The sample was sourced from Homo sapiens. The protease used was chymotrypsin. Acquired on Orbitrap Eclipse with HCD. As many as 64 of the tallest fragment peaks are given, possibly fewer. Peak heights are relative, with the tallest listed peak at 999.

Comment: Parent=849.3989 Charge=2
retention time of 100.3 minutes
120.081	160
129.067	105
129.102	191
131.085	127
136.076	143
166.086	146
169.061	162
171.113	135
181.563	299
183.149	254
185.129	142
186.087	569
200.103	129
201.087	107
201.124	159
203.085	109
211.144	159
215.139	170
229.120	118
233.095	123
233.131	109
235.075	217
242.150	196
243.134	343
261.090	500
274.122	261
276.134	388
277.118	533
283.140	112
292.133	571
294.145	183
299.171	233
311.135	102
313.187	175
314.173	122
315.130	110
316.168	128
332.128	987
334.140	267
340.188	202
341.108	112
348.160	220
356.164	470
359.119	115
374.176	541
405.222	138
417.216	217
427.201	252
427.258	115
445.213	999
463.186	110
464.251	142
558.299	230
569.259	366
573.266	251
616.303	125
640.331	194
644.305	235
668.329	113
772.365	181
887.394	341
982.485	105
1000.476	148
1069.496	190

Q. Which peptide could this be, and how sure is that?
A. MEALQAGADISM[Oxidation]IGQF 99%

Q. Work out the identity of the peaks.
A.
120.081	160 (Imm-F)
129.067	105 (unassigned)
129.102	191 (unassigned)
131.085	127 (unassigned)
136.076	143 (unassigned)
166.086	146 (y1)
169.061	162 (unassigned)
171.113	135 (unassigned)
181.563	299 (unassigned)
183.149	254 (unassigned)
185.129	142 (unassigned)
186.087	569 (unassigned)
200.103	129 (internal-AGA)
201.087	107 (unassigned)
201.124	159 (unassigned)
203.085	109 (unassigned)
211.144	159 (unassigned)
215.139	170 (unassigned)
229.120	118 (unassigned)
233.095	123 (a2)
233.131	109 (unassigned)
235.075	217 (unassigned)
242.150	196 (unassigned)
243.134	343 (unassigned)
261.090	500 (b2)
274.122	261 (unassigned)
276.134	388 (y2-H2O)
277.118	533 (y2-NH3)
283.140	112 (unassigned)
292.133	571 (unassigned)
294.145	183 (y2)
299.171	233 (internal-IGQ)
311.135	102 (unassigned)
313.187	175 (internal-ALQ)
314.173	122 (internal-EAL)
315.130	110 (internal-AGAD)
316.168	128 (unassigned)
332.128	987 (b3)
334.140	267 (y3-NH3)
340.188	202 (unassigned)
341.108	112 (unassigned)
348.160	220 (internal-ISM[Oxidation])
356.164	470 (unassigned)
359.119	115 (unassigned)
374.176	541 (unassigned)
405.222	138 (unassigned)
417.216	217 (a4)
427.201	252 (b4-H2O)
427.258	115 (unassigned)
445.213	999 (b4)
463.186	110 (internal-DISM[Oxidation])
464.251	142 (y4)
558.299	230 (unassigned)
569.259	366 (unassigned)
573.266	251 (b5)
616.303	125 (unassigned)
640.331	194 (unassigned)
644.305	235 (b6)
668.329	113 (unassigned)
772.365	181 (b8)
887.394	341 (b9)
982.485	105 (unassigned)
1000.476	148 (b10)
1069.496	190 (b11-H2O)

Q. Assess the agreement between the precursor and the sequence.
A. The calculated m/z is 849.3973, so the error is +1.9 ppm.

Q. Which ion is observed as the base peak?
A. Ion b4 is the peak at m/z 445.213: the first 4 residues (MEAL), charge 1+.